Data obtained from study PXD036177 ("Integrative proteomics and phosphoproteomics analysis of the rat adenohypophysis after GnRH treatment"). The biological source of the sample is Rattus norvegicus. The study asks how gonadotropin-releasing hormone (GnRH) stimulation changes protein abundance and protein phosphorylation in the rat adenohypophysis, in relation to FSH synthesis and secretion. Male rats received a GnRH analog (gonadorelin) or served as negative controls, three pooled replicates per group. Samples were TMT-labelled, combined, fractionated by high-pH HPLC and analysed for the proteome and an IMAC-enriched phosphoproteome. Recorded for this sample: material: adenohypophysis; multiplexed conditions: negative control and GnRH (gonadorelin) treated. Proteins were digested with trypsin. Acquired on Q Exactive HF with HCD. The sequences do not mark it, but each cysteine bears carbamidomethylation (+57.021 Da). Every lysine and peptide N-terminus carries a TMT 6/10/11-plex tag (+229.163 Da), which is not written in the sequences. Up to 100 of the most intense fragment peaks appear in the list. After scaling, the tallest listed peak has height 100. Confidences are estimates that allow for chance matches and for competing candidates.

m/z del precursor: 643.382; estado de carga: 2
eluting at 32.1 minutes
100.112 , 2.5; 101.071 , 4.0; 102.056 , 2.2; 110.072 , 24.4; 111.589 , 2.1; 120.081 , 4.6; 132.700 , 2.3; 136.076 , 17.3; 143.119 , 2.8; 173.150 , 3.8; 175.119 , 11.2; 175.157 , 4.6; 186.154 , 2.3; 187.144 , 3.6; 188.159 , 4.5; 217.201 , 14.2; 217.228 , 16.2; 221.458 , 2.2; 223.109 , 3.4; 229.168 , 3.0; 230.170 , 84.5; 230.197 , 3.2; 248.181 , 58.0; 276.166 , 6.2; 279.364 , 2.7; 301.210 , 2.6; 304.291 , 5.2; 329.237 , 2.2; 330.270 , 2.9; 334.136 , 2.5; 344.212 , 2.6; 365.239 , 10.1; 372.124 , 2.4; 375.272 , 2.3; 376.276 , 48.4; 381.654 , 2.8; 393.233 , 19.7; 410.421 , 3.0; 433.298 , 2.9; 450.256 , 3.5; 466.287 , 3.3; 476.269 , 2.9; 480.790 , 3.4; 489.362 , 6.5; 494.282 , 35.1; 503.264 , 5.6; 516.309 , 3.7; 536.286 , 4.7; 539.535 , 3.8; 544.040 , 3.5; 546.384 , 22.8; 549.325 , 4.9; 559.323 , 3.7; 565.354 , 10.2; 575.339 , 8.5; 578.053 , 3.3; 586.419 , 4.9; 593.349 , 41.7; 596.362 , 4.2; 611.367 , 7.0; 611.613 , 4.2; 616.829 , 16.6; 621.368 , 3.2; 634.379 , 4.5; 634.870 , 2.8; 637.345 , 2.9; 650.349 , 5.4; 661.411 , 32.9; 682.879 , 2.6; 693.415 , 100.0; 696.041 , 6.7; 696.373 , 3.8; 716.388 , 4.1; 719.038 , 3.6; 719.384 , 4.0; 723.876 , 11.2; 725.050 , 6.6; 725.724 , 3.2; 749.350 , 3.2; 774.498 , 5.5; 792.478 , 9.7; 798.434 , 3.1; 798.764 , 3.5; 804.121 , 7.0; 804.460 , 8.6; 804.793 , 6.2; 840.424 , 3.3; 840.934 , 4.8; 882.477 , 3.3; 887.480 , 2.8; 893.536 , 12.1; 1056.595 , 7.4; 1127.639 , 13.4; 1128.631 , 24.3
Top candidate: YTVPGYK - 95%
Mods: only the fixed ones
Elemental formula: C56[13C]8H98N10[15N]2O15
Explained intensity: 45%
Cleavages seen: 5 of 6
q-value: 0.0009
Taxon: Rattus norvegicus
Measured neutral mass: 1284.749 Da
Peak labels:
136.08 immonium Y
230.17 intact tag
365.24 a1
376.28 y1
393.23 b1
466.29 a2
476.27 b2-H2O
494.28 b2
565.35 a3
575.34 b3-H2O
593.35 b3
596.36 y3
634.38 precursor-H2O 2+
634.87 precursor-NH3 2+
693.42 y4
792.48 y5
893.54 y6